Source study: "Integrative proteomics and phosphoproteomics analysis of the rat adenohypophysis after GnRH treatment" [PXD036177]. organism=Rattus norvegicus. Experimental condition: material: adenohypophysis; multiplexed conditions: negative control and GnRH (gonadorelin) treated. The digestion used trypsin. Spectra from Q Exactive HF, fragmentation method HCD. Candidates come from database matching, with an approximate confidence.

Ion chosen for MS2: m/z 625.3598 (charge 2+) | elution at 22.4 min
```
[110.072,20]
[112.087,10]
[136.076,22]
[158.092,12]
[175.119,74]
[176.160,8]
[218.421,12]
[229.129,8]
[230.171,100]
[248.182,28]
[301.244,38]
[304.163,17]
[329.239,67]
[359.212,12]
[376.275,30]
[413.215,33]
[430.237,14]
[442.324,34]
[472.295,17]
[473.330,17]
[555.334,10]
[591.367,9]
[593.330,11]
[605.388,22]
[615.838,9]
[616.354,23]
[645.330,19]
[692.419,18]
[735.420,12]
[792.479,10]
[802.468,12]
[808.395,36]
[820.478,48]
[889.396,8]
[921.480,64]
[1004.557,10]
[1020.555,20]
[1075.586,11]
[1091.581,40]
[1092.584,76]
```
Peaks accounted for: 175.119 -> y1 +R; 430.237 -> y4 +PSA; 645.330 -> y6 +SQ; 808.395 -> y7 +Y; 921.480 -> y8 +I; 329.239 -> b1 +(+229.16)-V; 442.324 -> b2 +I; 605.388 -> b3 +Y; 692.419 -> b4 +S; 820.478 -> b5 +Q; 1004.557 -> b7 +PS; 158.092 -> y1-NH3; 229.129 -> y2-NH3; 413.215 -> y4-NH3; 802.468 -> b5-H2O; 301.244 -> a1; 792.479 -> a5; 616.354 -> p-H2O^2; 112.087 -> Imm-R-NH3; 136.076 -> Imm-Y; 230.171 -> tag ion
Putative peptide: (+229.16)-VIYSQPSAR
Est. probability: 99%
Modified residues: a TMT 6/10/11-plex tag on the N-terminus
Precursor mass error: +1.7 ppm
Bonds covered: 7 of 8
Neutral mass: 1248.705 Da
Order taken from the database: P6-S7